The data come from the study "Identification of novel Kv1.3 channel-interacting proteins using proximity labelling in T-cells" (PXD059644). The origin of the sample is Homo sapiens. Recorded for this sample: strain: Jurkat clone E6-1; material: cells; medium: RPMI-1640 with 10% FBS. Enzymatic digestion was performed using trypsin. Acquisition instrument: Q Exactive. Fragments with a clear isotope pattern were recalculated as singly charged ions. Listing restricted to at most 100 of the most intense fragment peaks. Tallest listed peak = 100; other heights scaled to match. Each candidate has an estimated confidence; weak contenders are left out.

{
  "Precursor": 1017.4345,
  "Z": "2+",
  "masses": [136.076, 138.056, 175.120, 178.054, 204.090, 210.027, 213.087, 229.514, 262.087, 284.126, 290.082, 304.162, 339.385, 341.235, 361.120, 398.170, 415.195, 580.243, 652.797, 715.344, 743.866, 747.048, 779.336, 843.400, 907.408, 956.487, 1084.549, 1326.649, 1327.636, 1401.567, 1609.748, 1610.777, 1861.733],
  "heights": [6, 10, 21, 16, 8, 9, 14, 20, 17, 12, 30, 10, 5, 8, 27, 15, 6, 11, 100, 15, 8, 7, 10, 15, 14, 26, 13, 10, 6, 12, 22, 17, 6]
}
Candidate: C[Carbamidomethyl]EAPDANQQLQQAM[Oxidation]EER
How sure: 0.90
Theoretical neutral mass: 2032.8579 Da; Precursor mass error: -1.7 ppm; Intensity explained: 48%; Protein: Golgin subfamily A member 2 (GOLGA2, Q08379); Position in protein: 356-372; Species: Homo sapiens; Precursor neutral mass: 2032.854 Da
Assignments: 175.120 is y1 | 262.087 is a2 | 284.126 is int APD | 290.082 is b2 | 304.162 is y2 | 361.120 is b3 | 398.170 is int PDAN | 415.195 is y3-18 | 580.243 is y4 | 715.344 is y6-64 | 779.336 is y6 | 843.400 is y7-64 | 907.408 is y7 | 956.487 is y8-64 | 1084.549 is y9-64 | 1326.649 is y11-64